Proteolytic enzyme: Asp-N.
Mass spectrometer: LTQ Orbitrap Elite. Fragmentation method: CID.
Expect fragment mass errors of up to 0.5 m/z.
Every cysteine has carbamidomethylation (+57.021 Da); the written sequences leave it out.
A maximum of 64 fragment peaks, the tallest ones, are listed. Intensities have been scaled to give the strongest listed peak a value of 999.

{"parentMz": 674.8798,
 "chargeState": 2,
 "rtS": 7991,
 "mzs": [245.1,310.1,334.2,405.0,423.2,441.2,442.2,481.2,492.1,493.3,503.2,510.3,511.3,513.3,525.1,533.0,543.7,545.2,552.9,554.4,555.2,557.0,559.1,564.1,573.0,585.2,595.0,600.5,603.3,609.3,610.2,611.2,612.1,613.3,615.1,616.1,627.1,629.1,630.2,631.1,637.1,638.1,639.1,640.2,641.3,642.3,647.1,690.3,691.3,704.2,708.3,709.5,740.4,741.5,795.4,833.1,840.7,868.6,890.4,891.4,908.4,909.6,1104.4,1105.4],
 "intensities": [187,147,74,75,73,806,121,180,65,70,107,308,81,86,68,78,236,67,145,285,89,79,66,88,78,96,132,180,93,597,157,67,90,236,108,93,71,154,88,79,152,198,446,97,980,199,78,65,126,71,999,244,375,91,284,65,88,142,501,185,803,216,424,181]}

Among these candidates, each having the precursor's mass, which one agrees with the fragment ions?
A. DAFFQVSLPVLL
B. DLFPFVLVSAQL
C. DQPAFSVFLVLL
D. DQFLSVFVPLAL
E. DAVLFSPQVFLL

Option A. The matched b and y ions number 13 for A, 1 for B, 4 for C, 2 for D and 2 for E.

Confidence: 0.99
Matched peaks:
m/z 245.1: y_2
m/z 334.2: b_3
m/z 423.2: y_4-18
m/z 441.2: y_4
m/z 442.2: y_4 M+1
m/z 481.2: b_4
m/z 554.4: y_5
m/z 555.2: y_5 M+1
m/z 609.3: b_5
m/z 610.2: b_5 M+1
m/z 641.3: y_6
m/z 642.3: y_6 M+1
m/z 690.3: b_6-18
m/z 691.3: b_6-17
m/z 708.3: b_6
m/z 740.4: y_7
m/z 741.5: y_7 M+1
m/z 795.4: b_7
m/z 868.6: y_8
m/z 890.4: b_8-18
m/z 908.4: b_8
m/z 909.6: b_8 M+1
m/z 1104.4: b_10
m/z 1105.4: b_10 M+1